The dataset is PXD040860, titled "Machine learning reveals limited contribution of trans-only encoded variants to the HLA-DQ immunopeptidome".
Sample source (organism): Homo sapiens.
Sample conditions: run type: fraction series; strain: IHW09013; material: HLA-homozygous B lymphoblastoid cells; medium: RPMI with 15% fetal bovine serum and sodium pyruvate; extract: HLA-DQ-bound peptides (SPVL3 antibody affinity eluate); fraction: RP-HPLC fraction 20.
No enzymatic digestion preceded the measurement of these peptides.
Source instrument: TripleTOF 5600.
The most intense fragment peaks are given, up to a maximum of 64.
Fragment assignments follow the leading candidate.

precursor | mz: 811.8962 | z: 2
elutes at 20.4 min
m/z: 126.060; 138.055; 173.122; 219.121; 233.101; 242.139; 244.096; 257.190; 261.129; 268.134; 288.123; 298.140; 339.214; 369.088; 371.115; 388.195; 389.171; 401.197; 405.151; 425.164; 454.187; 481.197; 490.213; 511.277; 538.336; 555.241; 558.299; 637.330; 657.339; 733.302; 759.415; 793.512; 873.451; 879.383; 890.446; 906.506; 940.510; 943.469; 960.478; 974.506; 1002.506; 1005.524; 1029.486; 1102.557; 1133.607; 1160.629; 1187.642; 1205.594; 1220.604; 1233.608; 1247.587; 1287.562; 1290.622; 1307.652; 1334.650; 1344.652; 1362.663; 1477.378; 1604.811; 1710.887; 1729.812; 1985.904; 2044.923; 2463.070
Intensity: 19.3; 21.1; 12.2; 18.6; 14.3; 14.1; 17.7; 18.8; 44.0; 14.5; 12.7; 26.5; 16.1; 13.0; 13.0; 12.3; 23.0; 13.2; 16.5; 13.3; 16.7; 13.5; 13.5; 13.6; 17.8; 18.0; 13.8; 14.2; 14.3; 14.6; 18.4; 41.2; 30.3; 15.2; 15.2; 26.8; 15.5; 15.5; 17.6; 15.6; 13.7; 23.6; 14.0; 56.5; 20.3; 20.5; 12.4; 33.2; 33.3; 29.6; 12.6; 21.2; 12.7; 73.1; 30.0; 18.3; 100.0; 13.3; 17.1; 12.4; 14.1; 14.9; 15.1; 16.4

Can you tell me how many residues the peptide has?
It contains 14 residues.

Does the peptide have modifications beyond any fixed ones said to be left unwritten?
None.

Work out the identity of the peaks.
y(8) 1005.524, y(9) 1133.607, y(10) 1220.604, y(11) 1307.652, b(5) 490.213, b(8) 873.451, b(9) 974.506, b(10) 1102.557, b(11) 1233.608, b(12) 1362.663, y(6)-NH3 733.302, y(9)-H2O^2 558.299, y(11)-NH3 1290.622, b(3)-H2O 298.140, b(12)-H2O 1344.652, a(12) 1334.650

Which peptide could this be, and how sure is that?
DSLSSQVRTQMELE
Est. probability: 99%

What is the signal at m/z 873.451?
At m/z 873.451 the ion is b(8), which denotes the first 8 residues (DSLSSQVR), charge 1+.

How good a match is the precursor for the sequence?
Against the calculated m/z of 811.8882, the error is +9.9 ppm.

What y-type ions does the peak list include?
y8, y9, y10 and y11.

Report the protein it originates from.
Integral membrane protein 2C (ITM2C, Q9NQX7), residues 102 to 115.